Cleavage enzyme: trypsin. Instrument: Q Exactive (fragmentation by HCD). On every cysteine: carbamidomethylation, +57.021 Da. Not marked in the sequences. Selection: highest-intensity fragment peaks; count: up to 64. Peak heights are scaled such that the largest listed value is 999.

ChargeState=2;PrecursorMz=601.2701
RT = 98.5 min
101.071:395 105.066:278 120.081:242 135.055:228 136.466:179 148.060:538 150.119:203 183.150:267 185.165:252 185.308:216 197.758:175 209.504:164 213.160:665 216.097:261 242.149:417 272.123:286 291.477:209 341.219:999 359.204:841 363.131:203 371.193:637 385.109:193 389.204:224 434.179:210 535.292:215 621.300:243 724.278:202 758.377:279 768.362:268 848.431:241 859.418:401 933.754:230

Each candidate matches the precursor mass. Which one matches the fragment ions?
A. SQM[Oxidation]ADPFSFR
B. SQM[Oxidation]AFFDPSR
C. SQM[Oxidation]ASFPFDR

The answer is B. Matched ions (b and y): 4 for A, 6 for B and 4 for C.

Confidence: 0.99
Peaks accounted for: {"y3": 359.204, "y5": 621.300, "y6": 768.362, "b2": 216.097, "b3": 363.131, "b4": 434.179, "imm. Q": 101.071, "imm. F": 120.081}